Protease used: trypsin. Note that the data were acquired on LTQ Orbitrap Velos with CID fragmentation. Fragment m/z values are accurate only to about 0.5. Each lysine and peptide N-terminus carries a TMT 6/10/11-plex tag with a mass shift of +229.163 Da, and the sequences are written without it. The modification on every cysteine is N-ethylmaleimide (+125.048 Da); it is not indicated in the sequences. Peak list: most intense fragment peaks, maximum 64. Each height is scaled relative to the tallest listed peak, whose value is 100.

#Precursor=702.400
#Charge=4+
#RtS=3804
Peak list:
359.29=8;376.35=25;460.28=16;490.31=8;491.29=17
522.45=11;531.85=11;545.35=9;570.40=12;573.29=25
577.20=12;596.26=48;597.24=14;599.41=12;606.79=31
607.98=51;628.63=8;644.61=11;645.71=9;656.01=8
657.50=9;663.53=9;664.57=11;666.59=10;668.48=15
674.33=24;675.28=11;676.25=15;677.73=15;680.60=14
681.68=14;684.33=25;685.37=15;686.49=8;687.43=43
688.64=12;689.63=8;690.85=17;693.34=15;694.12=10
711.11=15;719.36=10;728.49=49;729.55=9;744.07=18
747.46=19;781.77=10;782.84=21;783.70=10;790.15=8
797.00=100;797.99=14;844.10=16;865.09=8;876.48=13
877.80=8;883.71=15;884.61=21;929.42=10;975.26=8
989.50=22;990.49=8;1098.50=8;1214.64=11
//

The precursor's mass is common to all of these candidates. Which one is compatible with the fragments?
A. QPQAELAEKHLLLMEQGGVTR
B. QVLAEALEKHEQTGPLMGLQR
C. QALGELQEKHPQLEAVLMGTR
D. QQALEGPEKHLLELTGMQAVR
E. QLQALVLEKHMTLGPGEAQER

QALGELQEKHPQLEAVLMGTR, listed as C. Matched ions (b and y): 8 for A, 9 for B, 23 for C, 3 for D and 7 for E.

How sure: 99%
What each peak is: 577.20: y5, 599.41: b4, 606.79: b12(3+), 607.98: y11(2+), 656.01: y15(3+), 676.25: y6 or y12(2+), 687.43: b14(3+), 728.49: b5 or b9(2+), 747.46: y7, 797.00: b10(2+), 876.48: y8, 989.50: y9, 990.49: y9 M+1, 1098.50: b8, 1214.64: y11